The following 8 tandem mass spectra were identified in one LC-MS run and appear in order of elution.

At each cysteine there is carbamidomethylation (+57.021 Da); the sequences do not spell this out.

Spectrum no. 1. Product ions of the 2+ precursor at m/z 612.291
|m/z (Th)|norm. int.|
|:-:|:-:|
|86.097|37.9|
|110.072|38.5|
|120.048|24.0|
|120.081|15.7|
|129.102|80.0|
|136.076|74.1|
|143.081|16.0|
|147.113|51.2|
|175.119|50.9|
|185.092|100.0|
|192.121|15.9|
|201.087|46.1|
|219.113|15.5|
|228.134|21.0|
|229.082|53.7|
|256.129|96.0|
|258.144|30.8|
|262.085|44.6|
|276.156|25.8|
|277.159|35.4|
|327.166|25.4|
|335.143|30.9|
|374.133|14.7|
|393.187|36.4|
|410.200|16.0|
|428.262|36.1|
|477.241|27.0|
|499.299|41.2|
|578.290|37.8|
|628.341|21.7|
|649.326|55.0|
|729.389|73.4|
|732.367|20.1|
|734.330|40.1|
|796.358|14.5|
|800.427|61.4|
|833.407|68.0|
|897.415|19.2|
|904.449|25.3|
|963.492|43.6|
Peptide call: [Acetyl]-AAAATM[Oxidation]ATSGSAR
Confidence: 90%
Monoisotopic mass: 1222.5612 Da
Peaks accounted for: y(1) = 175.119, b(2) = 185.092, a(3) = 228.134, b(3) = 256.129, b(4) = 327.166, b(5)-H2O = 410.200, y(5) = 477.241, y(6) = 578.290, y(7) = 649.326, y(8)-CH4SO = 732.367, y(8) = 796.358, y(9)-CH4SO = 833.407, y(9) = 897.415, y(10)-CH4SO = 904.449

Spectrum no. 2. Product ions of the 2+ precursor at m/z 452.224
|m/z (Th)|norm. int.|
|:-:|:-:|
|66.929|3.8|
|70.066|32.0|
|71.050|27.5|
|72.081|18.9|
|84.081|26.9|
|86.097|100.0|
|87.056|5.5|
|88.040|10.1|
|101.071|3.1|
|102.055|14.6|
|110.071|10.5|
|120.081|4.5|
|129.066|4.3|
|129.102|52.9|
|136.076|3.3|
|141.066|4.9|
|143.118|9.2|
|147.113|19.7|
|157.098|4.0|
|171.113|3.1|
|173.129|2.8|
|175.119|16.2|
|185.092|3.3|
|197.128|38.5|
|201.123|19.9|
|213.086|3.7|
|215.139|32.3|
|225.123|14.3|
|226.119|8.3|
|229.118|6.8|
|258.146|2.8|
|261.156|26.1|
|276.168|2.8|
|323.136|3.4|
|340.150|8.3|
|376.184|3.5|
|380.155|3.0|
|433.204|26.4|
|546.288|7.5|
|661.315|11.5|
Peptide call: ELDLGDNK
Confidence: 99%
Monoisotopic mass: 902.4345 Da
Peaks accounted for: K-NH3 immonium = 84.081, L/I immonium = 86.097, N immonium = 87.056, D immonium = 88.040, a(1) = 102.055, y(1)-H2O = 129.102, int. LG-CO = 143.118, y(1) = 147.113, int. LG = 171.113, int. LD-CO = 201.123, a(2) = 215.139, b(2)-H2O = 225.123, int. LD = 229.118, y(2) = 261.156, b(3)-H2O = 340.150, y(3) = 376.184, y(4) = 433.204, y(5) = 546.288, y(6) = 661.315

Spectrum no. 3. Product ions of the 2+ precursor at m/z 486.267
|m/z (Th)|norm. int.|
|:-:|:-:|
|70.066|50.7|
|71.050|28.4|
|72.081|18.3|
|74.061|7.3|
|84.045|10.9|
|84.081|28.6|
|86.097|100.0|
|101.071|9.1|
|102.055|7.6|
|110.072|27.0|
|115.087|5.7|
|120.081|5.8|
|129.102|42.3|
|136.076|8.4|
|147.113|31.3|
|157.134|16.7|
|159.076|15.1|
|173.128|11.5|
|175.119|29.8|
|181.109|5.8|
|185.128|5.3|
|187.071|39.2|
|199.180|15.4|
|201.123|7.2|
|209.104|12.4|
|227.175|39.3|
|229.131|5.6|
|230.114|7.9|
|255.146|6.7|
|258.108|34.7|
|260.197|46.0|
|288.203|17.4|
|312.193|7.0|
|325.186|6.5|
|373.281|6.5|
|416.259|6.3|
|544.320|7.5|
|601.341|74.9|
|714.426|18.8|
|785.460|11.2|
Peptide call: ADALGQQLR
Confidence: 99%
Monoisotopic mass: 970.5196 Da
Peaks accounted for: Q-NH3 immonium = 84.045, L/I immonium = 86.097, Q immonium = 101.071, int. AL-CO = 157.134, a(2) = 159.076, y(1) = 175.119, int. AL = 185.128, b(2) = 187.071, a(3) = 230.114, b(3) = 258.108, y(2) = 288.203, y(3) = 416.259, y(4) = 544.320, y(5) = 601.341, y(6) = 714.426, y(7) = 785.460

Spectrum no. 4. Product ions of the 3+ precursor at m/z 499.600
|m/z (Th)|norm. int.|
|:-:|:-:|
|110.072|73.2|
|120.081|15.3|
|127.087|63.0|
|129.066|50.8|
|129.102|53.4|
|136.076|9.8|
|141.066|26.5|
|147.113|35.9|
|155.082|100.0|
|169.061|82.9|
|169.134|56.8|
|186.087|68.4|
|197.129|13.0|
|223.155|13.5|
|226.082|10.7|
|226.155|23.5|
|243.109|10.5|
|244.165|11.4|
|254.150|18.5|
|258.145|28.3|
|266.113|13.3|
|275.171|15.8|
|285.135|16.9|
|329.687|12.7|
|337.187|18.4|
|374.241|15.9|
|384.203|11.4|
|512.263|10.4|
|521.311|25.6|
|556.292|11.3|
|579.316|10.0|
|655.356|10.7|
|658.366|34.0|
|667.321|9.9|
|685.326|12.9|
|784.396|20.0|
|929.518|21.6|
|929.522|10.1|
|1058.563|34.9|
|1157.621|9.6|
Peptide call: GQGPVEGTIHFVQK
Confidence: 99%
Monoisotopic mass: 1495.7783 Da
Peaks accounted for: H immonium = 110.072, F immonium = 120.081, int. GP-CO = 127.087, y(1)-H2O = 129.102, y(1) = 147.113, int. GP = 155.082, b(2)-NH3 = 169.061, int. PV-CO = 169.134, b(2) = 186.087, int. PV = 197.129, b(3)-NH3 = 226.082, b(3) = 243.109, int. GPV = 254.150, y(2)-NH3 = 258.145, y(2) = 275.171, int. HF = 285.135, y(5)²⁺ = 329.687, y(3) = 374.241, int. HFV = 384.203, int. HFVQ = 512.263, y(4) = 521.311, y(10)²⁺ = 579.316, y(5) = 658.366, y(8) = 929.522, y(9) = 1058.563, y(10) = 1157.621

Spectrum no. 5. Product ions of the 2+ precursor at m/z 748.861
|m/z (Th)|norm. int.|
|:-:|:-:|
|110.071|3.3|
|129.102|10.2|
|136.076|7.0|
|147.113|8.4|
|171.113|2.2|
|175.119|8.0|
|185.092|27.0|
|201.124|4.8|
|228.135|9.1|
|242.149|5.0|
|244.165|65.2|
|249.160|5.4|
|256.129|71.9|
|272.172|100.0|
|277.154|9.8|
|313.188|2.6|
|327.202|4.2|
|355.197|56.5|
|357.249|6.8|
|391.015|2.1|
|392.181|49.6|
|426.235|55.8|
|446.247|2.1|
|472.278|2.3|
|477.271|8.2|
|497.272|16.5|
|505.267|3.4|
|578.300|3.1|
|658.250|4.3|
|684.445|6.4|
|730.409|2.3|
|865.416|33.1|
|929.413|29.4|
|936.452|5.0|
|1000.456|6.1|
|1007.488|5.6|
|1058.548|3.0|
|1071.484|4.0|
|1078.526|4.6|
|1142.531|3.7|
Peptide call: [Acetyl]-AAAVAAAPGGPSM[Oxidation]DPR
Confidence: 98%
Monoisotopic mass: 1495.7089 Da
Peaks accounted for: int. AV = 171.113, y(1) = 175.119, b(2) = 185.092, a(3) = 228.135, int. AAV = 242.149, b(3) = 256.129, y(2) = 272.172, int. AAVA = 313.188, a(4) = 327.202, b(4) = 355.197, b(5) = 426.235, b(6) = 497.272, y(9)-CH4SO = 865.416, y(9) = 929.413, y(10)-CH4SO = 936.452, y(10) = 1000.456, y(11)-CH4SO = 1007.488, y(11) = 1071.484, y(12)-CH4SO = 1078.526, y(12) = 1142.531

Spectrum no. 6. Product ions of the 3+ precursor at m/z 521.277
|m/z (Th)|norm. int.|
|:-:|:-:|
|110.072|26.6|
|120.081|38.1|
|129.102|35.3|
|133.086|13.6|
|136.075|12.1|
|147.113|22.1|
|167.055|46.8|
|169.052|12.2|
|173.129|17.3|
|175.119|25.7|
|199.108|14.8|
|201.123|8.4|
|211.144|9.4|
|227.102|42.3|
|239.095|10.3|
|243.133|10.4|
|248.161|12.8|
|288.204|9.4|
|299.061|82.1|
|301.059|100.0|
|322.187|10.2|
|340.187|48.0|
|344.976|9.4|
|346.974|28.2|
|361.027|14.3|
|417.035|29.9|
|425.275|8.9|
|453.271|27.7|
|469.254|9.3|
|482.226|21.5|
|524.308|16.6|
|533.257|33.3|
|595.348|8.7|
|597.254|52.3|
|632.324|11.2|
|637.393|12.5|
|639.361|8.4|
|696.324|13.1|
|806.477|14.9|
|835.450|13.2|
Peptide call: IPELLAAGTVDSM[Oxidation]TK
Confidence: 99%
Monoisotopic mass: 1560.8069 Da
Peaks accounted for: y(1)-H2O = 129.102, y(1) = 147.113, b(2) = 211.144, y(2) = 248.161, b(3) = 340.187, a(4) = 425.275, b(4) = 453.271, y(4) = 482.226, int. PELLA = 524.308, y(5)-CH4SO = 533.257, int. PELLAA = 595.348, y(5) = 597.254, y(6)-CH4SO = 632.324, b(6) = 637.393, y(6) = 696.324

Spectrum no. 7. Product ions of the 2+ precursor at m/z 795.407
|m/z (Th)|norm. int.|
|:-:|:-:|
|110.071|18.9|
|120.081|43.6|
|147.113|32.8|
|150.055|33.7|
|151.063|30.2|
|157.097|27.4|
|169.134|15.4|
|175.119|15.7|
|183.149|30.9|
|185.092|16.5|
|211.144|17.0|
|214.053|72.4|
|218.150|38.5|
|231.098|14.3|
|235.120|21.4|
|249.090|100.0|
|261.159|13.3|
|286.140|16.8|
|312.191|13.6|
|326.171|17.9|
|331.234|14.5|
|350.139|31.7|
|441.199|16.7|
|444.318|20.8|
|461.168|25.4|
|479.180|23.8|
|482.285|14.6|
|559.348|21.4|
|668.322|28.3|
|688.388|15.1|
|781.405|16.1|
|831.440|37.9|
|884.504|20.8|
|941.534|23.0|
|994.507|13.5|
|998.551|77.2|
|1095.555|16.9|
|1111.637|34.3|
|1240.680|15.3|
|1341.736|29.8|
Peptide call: TM[Oxidation]TELGGPVEDLIAK
Confidence: 99%
Monoisotopic mass: 1588.8018 Da
Peaks accounted for: y(1) = 147.113, b(2)-CH4SO = 185.092, y(2) = 218.150, int. TE = 231.098, b(2) = 249.090, b(3)-CH4SO = 286.140, int. PVE = 326.171, y(3) = 331.234, b(3) = 350.139, int. PVED = 441.199, y(4) = 444.318, b(4)-H2O = 461.168, b(4) = 479.180, y(5) = 559.348, y(6) = 688.388, y(8) = 884.504, y(9) = 941.534, y(10) = 998.551, y(11) = 1111.637, y(12) = 1240.680, y(13) = 1341.736

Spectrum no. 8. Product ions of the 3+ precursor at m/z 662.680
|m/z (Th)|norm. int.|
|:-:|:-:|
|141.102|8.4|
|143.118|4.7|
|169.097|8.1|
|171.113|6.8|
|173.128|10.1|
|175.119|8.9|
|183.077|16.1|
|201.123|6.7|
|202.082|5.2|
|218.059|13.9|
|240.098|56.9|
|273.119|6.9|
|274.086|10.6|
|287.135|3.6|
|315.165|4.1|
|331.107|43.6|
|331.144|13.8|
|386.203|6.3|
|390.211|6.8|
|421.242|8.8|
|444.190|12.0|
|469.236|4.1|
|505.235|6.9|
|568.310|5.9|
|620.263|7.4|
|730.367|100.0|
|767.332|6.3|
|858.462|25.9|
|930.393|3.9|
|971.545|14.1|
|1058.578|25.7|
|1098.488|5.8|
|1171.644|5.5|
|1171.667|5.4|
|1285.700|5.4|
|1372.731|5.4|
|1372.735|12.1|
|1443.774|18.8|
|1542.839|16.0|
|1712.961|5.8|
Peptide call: [Acetyl]-ACGLVASNLSLKPGQCLR
Confidence: 99%
Monoisotopic mass: 1985.0187 Da
Peaks accounted for: int. GL-CO = 143.118, int. GL = 171.113, int. LS-CO = 173.128, y(1) = 175.119, int. LS = 201.123, int. SN = 202.082, int. CG = 218.059, int. ASN = 273.119, b(2) = 274.086, int. SNL = 315.165, b(3) = 331.107, int. CGL = 331.144, int. ASNL = 386.203, b(4) = 444.190, y(6) = 730.367, y(7) = 858.462, y(8) = 971.545, y(9) = 1058.578, y(10) = 1171.667, y(11) = 1285.700, y(12) = 1372.735, y(13) = 1443.774, y(14) = 1542.839, y(16) = 1712.961

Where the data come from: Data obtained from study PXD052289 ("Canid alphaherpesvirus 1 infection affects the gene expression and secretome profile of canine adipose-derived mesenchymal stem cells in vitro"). The sample was prepared from Canis lupus familiaris. The study asks how infection with canid alphaherpesvirus 1 changes canine adipose-derived mesenchymal stem cells. Cells from six donor dogs were left uninfected or infected, and the proteins they secreted into serum-free medium over 48 hours were profiled by label-free LC-MS/MS. The peptides come from proteins digested with trypsin. The spectra were recorded on Q Exactive Plus.